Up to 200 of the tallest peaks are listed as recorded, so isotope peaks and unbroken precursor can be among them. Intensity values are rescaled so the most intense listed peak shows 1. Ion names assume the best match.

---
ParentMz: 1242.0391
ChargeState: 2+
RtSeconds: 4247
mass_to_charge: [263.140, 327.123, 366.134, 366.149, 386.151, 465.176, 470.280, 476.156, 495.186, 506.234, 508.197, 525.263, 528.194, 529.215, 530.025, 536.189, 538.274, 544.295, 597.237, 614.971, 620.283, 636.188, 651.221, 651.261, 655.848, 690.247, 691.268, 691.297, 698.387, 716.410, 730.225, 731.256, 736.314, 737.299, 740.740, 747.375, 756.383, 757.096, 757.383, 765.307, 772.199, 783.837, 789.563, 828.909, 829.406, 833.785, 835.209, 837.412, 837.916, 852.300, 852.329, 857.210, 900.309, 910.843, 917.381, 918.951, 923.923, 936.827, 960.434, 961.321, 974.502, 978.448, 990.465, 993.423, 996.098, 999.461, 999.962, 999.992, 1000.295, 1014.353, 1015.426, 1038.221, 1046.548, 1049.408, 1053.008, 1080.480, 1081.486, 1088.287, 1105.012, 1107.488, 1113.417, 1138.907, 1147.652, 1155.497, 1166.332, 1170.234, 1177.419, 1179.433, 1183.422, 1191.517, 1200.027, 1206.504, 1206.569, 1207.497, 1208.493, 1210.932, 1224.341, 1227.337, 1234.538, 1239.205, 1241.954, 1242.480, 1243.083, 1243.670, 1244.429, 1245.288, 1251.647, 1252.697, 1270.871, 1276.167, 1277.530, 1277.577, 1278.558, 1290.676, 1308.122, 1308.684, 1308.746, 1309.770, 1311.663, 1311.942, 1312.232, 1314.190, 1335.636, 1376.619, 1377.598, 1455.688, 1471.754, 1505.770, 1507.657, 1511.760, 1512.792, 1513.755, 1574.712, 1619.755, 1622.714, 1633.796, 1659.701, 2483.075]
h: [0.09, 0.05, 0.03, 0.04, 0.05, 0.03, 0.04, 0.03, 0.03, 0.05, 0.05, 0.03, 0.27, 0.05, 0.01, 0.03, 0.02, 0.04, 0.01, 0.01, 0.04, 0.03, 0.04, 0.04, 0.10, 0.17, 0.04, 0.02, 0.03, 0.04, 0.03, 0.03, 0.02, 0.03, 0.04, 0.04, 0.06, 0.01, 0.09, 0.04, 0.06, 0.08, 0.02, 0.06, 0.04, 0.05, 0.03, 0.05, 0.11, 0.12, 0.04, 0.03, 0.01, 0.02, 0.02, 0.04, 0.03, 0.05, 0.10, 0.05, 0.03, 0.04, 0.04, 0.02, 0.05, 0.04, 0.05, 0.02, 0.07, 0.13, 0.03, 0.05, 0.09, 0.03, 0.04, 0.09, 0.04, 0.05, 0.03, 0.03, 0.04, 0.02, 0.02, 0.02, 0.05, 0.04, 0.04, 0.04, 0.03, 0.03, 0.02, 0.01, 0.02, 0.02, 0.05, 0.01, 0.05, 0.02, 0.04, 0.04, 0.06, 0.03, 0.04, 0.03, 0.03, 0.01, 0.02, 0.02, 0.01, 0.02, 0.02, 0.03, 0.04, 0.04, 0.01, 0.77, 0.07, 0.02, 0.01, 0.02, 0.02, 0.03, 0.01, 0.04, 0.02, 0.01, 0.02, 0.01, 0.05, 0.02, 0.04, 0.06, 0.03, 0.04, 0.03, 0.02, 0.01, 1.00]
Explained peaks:
m/z 506.234: y4
m/z 620.283: y5 +N
m/z 1206.504: y11
m/z 1277.530: y12 +A
m/z 1376.619: y13 +V
m/z 1105.012: y20 2+
m/z 536.189: b4
m/z 651.221: b5 +D
m/z 978.448: b8 +ITI
m/z 1107.488: b9 +E
m/z 1206.569: b10 +V
m/z 1277.577: b11 +A
m/z 960.434: b8-H2O
m/z 508.197: a4
m/z 2483.075: precursor
Proposed peptide: NC(+57.02)NFDITIEVAGPETSDNPSM(+15.99)R
ID confidence: 90%
Modified residues: carbamidomethylation on C2 and oxidation on M21
Theoretical neutral mass: 2482.0741 Da
Intensity explained: 21%
Bonds covered: 9 of 21
From protein: Complement component 5 (c5, A0A8C9XJE4)
Precursor neutral mass: 2482.064 Da

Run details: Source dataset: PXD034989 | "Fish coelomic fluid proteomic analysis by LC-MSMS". Digest: trypsin. The instrument in this experiment was timsTOF Pro.